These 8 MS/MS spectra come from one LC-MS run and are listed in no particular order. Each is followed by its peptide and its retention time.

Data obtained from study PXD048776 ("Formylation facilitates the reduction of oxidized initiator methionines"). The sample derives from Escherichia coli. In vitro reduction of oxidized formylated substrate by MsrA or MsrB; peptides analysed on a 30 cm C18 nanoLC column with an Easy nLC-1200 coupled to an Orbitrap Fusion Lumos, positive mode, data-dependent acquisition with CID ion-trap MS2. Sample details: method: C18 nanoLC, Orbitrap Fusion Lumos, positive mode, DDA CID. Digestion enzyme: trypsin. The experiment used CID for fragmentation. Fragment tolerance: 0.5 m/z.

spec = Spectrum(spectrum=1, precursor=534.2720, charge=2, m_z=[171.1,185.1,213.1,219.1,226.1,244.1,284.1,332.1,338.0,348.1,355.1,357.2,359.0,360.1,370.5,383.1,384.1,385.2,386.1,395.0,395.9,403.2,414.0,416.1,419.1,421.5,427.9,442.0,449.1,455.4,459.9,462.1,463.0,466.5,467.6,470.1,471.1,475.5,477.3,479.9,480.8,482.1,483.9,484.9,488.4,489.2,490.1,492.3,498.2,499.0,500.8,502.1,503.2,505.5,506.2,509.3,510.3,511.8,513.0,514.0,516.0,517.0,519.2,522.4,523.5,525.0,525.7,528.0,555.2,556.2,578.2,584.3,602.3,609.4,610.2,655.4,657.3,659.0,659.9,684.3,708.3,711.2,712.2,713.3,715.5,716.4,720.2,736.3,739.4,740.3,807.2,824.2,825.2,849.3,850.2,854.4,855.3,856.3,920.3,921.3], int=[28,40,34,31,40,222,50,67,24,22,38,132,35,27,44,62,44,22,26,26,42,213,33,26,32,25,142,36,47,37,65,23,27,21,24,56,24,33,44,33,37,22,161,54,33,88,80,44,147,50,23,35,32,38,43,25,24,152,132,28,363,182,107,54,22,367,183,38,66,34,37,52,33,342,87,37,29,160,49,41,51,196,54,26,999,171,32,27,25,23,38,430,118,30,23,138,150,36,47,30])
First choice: [-17.0265]-QNEENLLPK
Assignment confidence: 0.99
Other candidates: none
Peak annotations: y2 (244.1) | b3-NH3 (338.0) | b3 (355.1) | y3 (357.2) | b4 (483.9) | b4 iso1 (484.9) | precursor-H2O++ (525.0) | y5 (584.3) | b6 (711.2) | b6 iso1 (712.2) | b7 (824.2) | b7 iso1 (825.2)
Retention time: 58.7 min

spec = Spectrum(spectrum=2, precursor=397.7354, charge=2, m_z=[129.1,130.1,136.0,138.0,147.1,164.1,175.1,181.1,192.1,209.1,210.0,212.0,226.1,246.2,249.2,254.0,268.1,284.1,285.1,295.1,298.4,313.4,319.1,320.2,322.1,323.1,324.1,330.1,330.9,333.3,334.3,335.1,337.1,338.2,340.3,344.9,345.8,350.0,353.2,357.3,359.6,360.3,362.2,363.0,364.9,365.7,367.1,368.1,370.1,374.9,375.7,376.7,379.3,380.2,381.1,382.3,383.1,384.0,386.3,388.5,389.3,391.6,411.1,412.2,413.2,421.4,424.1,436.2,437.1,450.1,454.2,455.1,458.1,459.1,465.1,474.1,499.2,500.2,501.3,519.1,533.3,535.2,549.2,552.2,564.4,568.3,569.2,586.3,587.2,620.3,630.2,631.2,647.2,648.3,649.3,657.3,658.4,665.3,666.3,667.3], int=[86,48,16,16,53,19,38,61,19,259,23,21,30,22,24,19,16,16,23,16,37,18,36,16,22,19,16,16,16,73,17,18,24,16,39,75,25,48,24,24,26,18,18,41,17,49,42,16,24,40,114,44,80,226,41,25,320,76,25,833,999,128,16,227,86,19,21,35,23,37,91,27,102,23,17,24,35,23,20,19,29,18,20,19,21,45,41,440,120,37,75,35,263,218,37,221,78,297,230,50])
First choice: HAQIVAR
Assignment confidence: 0.99
Other candidates: none
Peak annotations: y1 (175.1) | a2 (181.1) | b2 (209.1) | b3-H2O (319.1) | b3 (337.1) | precursor-H2O++ (388.5) | b4 (450.1) | y4 (458.1) | y4 iso1 (459.1) | b5 (549.2) | y5 (586.3) | y5 iso1 (587.2) | b6 (620.3) | y6 (657.3) | y6 iso1 (658.4)
Retention time: 18.6 min

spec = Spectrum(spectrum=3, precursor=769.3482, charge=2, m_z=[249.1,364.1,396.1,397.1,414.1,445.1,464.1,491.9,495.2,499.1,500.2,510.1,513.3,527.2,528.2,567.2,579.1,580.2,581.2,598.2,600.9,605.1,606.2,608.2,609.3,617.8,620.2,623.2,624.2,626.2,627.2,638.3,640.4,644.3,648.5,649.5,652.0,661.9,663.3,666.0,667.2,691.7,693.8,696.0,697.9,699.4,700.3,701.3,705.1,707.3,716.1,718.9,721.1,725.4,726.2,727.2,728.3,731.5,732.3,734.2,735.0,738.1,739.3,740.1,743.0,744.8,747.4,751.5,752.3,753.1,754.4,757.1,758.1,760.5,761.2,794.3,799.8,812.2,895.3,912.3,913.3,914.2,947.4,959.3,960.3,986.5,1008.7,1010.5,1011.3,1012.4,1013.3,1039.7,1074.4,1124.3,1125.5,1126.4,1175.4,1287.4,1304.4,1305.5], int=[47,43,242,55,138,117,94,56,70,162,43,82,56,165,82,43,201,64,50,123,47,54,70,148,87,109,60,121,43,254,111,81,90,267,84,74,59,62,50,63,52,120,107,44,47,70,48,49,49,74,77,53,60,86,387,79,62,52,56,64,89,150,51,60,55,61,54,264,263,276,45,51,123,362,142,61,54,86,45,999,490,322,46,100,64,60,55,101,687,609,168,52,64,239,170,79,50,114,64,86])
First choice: YSYIVWM[+15.9949]DTESK
Assignment confidence: 0.99
Other candidates: none
Peak annotations: b3-H2O (396.1) | b3 (414.1) | y4 (464.1) | a4 (499.1) | b4-NH3 (510.1) | b4 (527.2) | y5 (579.1) | y5 iso1 (580.2) | a5 (598.2) | b5-H2O (608.2) | b5 (626.2) | b5 iso1 (627.2) | y10++ (644.3) | y6 (726.2) | y6 iso1 (727.2) | precursor-H2O++ (760.5) | b6-H2O (794.3) | b6 (812.2) | y7-NH3 (895.3) | y7 (912.3) | y7 iso1 (913.3) | b7 (959.3) | b7 iso1 (960.3) | y8 (1011.3) | b8 (1074.4) | y9 (1124.3) | y9 iso1 (1125.5) | b9 (1175.4) | y10 (1287.4) | b10 (1304.4)
Retention time: 69.9 min

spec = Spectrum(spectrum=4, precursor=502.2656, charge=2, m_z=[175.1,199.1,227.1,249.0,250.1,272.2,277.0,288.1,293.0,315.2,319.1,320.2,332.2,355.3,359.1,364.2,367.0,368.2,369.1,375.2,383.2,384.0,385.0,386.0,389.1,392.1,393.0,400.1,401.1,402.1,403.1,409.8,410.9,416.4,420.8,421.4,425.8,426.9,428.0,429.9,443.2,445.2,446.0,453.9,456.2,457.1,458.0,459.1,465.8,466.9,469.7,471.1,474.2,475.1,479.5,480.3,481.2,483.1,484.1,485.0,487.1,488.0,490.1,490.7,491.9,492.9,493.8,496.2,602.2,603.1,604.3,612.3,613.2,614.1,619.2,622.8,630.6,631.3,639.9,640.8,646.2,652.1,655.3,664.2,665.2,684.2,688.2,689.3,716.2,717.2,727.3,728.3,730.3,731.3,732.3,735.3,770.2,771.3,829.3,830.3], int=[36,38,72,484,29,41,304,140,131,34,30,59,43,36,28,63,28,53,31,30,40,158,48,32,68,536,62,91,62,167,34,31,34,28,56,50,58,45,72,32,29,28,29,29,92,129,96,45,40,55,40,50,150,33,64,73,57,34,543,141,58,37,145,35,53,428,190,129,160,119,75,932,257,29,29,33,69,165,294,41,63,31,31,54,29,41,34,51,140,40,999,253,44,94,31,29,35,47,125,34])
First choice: [+42.0106]-MLSNDILR
Assignment confidence: 0.98
Other candidates: none
Peak annotations: y1 (175.1) | y2 (288.1) | b4-NH3 (471.1) | precursor-H2O++ (492.9) | b6 (716.2) | b7 (829.3)
Retention time: 58.7 min

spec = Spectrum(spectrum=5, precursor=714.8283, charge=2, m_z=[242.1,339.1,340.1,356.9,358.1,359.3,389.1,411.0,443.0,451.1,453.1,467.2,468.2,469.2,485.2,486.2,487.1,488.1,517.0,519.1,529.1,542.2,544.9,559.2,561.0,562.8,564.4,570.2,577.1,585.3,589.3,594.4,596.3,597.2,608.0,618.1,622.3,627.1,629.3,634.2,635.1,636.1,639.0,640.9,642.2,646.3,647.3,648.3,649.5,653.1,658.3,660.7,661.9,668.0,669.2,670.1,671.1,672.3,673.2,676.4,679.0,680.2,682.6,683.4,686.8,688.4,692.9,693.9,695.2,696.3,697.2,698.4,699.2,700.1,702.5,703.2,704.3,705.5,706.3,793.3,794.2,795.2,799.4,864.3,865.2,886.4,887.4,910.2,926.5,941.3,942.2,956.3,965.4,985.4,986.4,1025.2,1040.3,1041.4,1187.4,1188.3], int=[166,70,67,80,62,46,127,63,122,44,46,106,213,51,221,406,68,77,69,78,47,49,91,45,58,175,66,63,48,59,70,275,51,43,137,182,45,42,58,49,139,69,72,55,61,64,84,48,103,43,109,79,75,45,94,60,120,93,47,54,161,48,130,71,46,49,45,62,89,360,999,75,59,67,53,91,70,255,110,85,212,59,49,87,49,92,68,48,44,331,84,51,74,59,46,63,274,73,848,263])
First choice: IQFVM[+15.9949]C[+57.0215]DDGSLK
Assignment confidence: 0.99
Other candidates: none
Peak annotations: b2 (242.1) | b3 (389.1) | b4 (488.1) | y5 (519.1) | y10++ (594.4) | b5-NH3 (618.1) | y6 (634.2) | b5 (635.1) | b5 iso1 (636.1) | y11++ (658.3) | precursor-H2O++ (705.5) | y7 (794.2) | b6 (795.2) | b7 (910.2) | y8 (941.3) | y8 iso1 (942.2) | b8 (1025.2) | y9 (1040.3) | y9 iso1 (1041.4) | y10 (1187.4) | y10 iso1 (1188.3)
Retention time: 54.4 min

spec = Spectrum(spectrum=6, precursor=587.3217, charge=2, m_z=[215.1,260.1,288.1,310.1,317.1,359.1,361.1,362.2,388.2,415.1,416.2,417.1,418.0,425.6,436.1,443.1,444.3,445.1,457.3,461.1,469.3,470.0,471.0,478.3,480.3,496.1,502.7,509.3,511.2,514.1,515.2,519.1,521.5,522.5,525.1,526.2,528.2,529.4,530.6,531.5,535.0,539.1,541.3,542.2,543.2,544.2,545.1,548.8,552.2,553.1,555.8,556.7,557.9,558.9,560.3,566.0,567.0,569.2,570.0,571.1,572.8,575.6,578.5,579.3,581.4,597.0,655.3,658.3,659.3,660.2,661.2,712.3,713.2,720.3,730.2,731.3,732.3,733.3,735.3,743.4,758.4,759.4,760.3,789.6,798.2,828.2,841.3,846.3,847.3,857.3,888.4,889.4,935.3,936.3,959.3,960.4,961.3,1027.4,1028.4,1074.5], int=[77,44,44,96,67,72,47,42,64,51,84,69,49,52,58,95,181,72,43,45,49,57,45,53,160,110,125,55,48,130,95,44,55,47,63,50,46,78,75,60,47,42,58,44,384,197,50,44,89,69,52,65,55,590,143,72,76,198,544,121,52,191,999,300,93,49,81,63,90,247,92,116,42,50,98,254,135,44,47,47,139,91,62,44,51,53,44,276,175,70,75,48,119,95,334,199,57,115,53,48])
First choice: LTLDATDPLSK
Assignment confidence: 0.99
Other candidates: none
Peak annotations: b2 (215.1) | b3-H2O (310.1) | a4 (415.1) | b4 (443.1) | y4 (444.3) | y4 iso1 (445.1) | y9++ (480.3) | b5-H2O (496.1) | b5 (514.1) | y5-H2O (541.3) | precursor-H2O++ (578.5) | y6 (660.2) | y6 iso1 (661.2) | b7 (730.2) | y7 (731.3) | y7 iso1 (732.3) | y8 (846.3) | y8 iso1 (847.3) | y9 (959.3) | y9 iso1 (960.4) | b10 (1027.4) | b10 iso1 (1028.4)
Retention time: 62.2 min

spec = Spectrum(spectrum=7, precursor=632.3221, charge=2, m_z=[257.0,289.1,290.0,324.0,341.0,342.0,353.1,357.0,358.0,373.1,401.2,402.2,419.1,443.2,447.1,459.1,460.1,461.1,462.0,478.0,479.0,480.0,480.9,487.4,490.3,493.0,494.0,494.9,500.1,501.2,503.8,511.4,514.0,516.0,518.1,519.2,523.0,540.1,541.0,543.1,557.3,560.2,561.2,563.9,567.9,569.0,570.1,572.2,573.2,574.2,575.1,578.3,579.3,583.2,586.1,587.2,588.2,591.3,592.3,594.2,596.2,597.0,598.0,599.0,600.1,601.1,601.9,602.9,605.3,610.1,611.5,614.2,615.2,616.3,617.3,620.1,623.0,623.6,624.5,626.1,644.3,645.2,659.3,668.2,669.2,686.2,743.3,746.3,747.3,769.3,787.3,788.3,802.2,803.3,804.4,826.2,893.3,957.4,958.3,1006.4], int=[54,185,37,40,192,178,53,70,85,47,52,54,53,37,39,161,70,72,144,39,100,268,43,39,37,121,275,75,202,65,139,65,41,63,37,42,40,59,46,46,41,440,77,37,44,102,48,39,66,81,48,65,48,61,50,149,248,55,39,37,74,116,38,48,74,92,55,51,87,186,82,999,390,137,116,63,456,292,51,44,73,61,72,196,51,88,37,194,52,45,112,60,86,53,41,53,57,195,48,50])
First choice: EQLM[+15.9949]SVTGINR
Assignment confidence: 0.99
Other candidates: none
Peak annotations: y2 (289.1) | b3-H2O (353.1) | y3 (402.2) | y4 (459.1) | b4-H2O (500.1) | y9++ (503.8) | b4 (518.1) | y5 (560.2) | y5 iso1 (561.2) | b5-H2O (587.2) | b5-NH3 (588.2) | b5 (605.3) | precursor-H2O++ (623.0) | y6 (659.3) | b6-H2O (686.2) | y7 (746.3) | y7 iso1 (747.3) | b7-H2O (787.3) | y8 (893.3) | b9-H2O (957.4) | y9 (1006.4)
Retention time: 40.3 min

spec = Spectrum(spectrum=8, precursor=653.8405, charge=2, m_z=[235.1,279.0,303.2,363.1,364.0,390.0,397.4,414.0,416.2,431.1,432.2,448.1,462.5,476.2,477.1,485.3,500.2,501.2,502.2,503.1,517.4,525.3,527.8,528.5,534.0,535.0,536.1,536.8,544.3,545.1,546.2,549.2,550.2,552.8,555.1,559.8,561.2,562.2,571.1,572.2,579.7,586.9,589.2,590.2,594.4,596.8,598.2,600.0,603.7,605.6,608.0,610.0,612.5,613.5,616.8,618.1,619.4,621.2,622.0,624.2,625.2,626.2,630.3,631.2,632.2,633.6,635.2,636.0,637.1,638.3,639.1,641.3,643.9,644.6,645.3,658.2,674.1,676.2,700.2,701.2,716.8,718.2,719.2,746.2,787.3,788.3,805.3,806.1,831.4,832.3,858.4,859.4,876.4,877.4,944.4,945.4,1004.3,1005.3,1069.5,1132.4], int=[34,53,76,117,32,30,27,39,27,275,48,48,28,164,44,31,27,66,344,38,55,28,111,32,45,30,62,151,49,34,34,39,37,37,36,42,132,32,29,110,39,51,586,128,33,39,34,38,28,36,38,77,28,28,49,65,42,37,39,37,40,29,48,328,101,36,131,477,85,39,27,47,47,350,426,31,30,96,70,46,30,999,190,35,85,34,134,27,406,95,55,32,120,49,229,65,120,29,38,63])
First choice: YAQLLSEAQQR
Assignment confidence: 0.99
Other candidates: none
Peak annotations: b2 (235.1) | y2 (303.2) | b3 (363.1) | b3 iso1 (364.0) | y3 (431.1) | y3 iso1 (432.2) | a4 (448.1) | b4 (476.2) | b4 iso1 (477.1) | y4 (502.2) | y4 iso1 (503.1) | y9-H2O++ (527.8) | y9++ (536.8) | b5-NH3 or y10++ (572.2) | b5 (589.2) | b5 iso1 (590.2) | y5 (631.2) | y5 iso1 (632.2) | precursor-H2O++ (644.6) | b6-H2O (658.2) | b6 (676.2) | y6-H2O (700.2) | y6 (718.2) | y6 iso1 (719.2) | b7-H2O (787.3) | b7 (805.3) | b7 iso1 (806.1) | y7 (831.4) | y7 iso1 (832.3) | b8-H2O (858.4) | b8 (876.4) | b8 iso1 (877.4) | y8 (944.4) | y8 iso1 (945.4) | b9 (1004.3) | b9 iso1 (1005.3) | b10 (1132.4)
Retention time: 48.5 min